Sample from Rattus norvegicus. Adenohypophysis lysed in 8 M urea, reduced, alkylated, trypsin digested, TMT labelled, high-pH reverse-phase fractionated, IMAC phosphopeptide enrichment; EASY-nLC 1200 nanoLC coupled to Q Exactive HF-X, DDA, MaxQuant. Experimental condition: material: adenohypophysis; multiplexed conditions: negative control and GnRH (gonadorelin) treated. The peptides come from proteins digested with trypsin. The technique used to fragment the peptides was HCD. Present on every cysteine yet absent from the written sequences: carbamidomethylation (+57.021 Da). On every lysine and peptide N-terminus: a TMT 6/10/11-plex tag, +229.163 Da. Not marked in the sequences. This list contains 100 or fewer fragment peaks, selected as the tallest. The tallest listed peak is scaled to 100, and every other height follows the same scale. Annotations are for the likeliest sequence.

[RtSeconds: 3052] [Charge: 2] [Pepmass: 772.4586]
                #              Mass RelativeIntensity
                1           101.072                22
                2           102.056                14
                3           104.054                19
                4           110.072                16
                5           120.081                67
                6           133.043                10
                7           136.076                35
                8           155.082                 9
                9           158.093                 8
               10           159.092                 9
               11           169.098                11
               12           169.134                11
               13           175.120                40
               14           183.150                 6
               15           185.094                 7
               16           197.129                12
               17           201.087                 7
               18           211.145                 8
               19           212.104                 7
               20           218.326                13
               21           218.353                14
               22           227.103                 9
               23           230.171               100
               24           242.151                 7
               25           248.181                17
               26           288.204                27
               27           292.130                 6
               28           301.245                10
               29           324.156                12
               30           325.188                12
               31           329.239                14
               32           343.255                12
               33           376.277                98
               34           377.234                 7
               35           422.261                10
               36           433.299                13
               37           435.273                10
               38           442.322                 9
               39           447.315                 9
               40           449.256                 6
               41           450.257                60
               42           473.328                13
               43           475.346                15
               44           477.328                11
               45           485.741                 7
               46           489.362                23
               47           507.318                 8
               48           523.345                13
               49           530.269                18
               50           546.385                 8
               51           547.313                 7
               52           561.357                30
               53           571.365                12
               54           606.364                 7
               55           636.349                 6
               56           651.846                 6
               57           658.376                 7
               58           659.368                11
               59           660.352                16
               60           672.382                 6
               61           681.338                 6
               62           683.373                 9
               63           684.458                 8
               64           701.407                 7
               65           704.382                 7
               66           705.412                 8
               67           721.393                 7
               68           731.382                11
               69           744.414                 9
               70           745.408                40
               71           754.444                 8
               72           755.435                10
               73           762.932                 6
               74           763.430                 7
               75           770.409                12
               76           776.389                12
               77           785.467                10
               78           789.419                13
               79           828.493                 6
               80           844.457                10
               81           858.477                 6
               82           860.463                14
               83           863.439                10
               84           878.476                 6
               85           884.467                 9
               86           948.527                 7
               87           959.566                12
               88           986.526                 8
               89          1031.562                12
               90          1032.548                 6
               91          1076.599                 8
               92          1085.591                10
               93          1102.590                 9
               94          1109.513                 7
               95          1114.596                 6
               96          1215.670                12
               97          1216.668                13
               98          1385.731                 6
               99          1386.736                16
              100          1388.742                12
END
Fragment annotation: 101.072 is imm(Q), 102.056 is imm(E), 120.081 is imm(F), 158.093 is y1-NH3, 175.120 is y1, 230.171 is whole tag, 288.204 is y2, 301.245 is a1, 329.239 is b1, 442.322 is b2, 571.365 is b3, 684.458 is b4, 860.463 is y7, 959.566 is b6, 1102.590 is y9, 1215.670 is y10, 1216.668 is y10 isotope
Peptide candidates:
- VLELFQPAELR, 0.99
Molecular formula: C69[13C]4H119N16[15N]O19; Monoisotopic mass: 1542.8973 Da; Share of listed intensity explained: 28%; Bond coverage: 7 of 10; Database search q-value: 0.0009; From protein: Hect domain and RLD 3 (Predicted), isoform CRA_a (Herc3, A6K140); Protein's organism: Rattus norvegicus; Residues the ladder does not order: F5-Q6, P7-E9